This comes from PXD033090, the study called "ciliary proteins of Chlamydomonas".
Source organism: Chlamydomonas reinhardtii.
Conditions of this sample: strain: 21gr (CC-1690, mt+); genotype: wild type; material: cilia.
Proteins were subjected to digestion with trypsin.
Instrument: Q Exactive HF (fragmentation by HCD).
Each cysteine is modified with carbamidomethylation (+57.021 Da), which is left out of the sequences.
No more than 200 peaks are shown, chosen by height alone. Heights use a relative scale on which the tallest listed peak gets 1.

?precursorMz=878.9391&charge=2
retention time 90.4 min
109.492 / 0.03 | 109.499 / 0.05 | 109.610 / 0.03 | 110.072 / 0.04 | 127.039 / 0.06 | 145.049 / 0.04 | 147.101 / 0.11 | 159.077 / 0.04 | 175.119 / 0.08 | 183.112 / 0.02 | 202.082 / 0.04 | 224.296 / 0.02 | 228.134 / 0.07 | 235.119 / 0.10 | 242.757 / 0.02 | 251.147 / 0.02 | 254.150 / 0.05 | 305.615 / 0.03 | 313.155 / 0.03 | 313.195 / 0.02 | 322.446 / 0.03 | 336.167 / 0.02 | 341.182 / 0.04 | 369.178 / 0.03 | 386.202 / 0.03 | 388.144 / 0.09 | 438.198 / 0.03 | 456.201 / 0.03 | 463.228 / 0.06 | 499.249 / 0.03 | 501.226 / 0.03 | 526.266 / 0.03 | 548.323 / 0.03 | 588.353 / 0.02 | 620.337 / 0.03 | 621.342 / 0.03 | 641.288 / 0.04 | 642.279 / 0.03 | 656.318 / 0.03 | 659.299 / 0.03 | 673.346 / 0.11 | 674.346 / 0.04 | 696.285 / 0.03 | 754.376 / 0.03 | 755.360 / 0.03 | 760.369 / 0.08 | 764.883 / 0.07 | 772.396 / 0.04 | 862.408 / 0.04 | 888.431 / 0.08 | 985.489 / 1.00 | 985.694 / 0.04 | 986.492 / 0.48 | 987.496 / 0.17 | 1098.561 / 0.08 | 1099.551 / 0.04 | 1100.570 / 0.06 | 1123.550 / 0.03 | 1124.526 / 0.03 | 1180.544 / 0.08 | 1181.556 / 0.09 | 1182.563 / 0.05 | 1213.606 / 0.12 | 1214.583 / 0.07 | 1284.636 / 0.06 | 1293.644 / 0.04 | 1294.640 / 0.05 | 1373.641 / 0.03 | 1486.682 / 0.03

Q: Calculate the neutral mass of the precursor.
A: 1755.864 Da [(m/z − 1.00728) × 2].

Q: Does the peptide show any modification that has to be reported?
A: No, none to report.

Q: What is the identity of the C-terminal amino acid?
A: Arginine, R.

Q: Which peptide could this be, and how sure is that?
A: GTLNSADIPGASPGCLAR
Confidence: secure

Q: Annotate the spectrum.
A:
- b2, 159.08
- y1, 175.12
- internal NS, 202.08
- internal LN, 228.13
- b3-H2O, 254.15
- b4-NH3, 369.18
- b4, 386.20
- internal NSAD, 388.14
- b5-NH3, 456.20
- b6-H2O, 526.27
- b7-H2O, 641.29
- b7-NH3, 642.28
- y6-NH3, 656.32
- b7, 659.30
- y6, 673.35
- y6 M+1, 674.35
- b8-H2O, 754.38
- b8-NH3, 755.36
- y7, 760.37
- b8, 772.40
- y9, 888.43
- y10, 985.49
- y10 M+1, 986.49
- y10 M+2, 987.50
- y11, 1098.56
- y12, 1213.61
- y13, 1284.64

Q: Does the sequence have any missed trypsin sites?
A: It has none.